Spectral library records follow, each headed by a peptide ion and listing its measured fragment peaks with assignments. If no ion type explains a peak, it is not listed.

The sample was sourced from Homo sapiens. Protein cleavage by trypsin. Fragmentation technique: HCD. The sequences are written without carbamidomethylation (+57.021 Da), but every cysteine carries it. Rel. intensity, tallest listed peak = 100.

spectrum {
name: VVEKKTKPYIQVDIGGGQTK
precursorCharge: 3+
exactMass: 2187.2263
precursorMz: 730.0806
(129.1019, 81) (y1-H2O)
(130.0856, 11) (y1-NH3)
(136.0760, 8) (Y immonium)
(171.1484, 100) (a2)
(186.0871, 18) (int. GQ)
(199.1435, 23) (b2)
(230.1491, 11) (y2-H2O)
(233.1275, 10) (int. PY-CO)
(248.1592, 21) (y2)
(261.1218, 23) (int. PY)
(328.1844, 14) (b3)
(358.2052, 15) (y3-H2O)
(490.2582, 13) (y5)
(547.2812, 89) (y6)
(593.8586, 15) (b10^2+)
(660.3655, 70) (y7)
(685.4209, 17) (b6)
(775.3890, 96) (y8)
(866.9849, 16) (y16^2+)
(874.4601, 67) (y9)
(985.4987, 23) (y10-NH3)
(1375.7185, 16) (y13)
}
Certainty: 99%

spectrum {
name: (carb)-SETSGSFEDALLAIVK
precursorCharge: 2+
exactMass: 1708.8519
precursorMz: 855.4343
(102.0551, 26) (E immonium)
(147.1128, 25) (y1)
(171.0760, 27) (int. TS-H2O)
(189.0863, 12) (int. TS)
(242.0761, 72) (b2-H2O)
(246.1795, 16) (y2)
(260.0871, 24) (b2)
(300.1185, 11) (int. ETS-H2O)
(318.1295, 12) (int. ETS)
(343.1244, 54) (b3-H2O)
(359.2635, 52) (y3)
(361.1342, 47) (b3)
(430.1562, 56) (b4-H2O)
(430.3013, 69) (y4)
(543.3845, 14) (y5)
(842.5306, 56) (y8)
(971.5717, 95) (y9)
(1118.6396, 60) (y10)
(1205.6595, 51) (y11)
(1262.6868, 100) (y12)
(1349.7390, 95) (y13)
(1450.7516, 23) (y14)
}
Certainty: 99%

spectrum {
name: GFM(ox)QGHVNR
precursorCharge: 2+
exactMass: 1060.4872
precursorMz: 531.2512
(84.0451, 24) (Q-NH3 immonium)
(101.0716, 23) (Q immonium)
(110.0718, 71) (H immonium)
(120.0811, 42) (F immonium)
(175.1193, 36) (y1)
(177.1025, 100) (a2)
(205.0976, 42) (b2)
(263.1485, 6) (y4^2+)
(272.1349, 6) (y2-NH3)
(276.1024, 10) (int. M(ox)Q)
(289.1628, 50) (y2)
(347.1777, 9) (y6-NH3^2+)
(352.1328, 17) (b3)
(388.2305, 21) (y3)
(397.2076, 53) (y7-CH4SO^2+)
(429.2056, 34) (y7^2+)
(470.7412, 5) (y8-CH4SO^2+)
(499.2518, 88) (precursor-CH4SO^2+)
(502.7440, 9) (y8^2+)
(522.7367, 7) (precursor-NH3^2+)
(525.2953, 37) (y4)
(582.3114, 89) (y5)
(693.3436, 19) (y6-NH3)
(710.3678, 53) (y6)
(793.4068, 21) (y7-CH4SO)
}
Certainty: 99%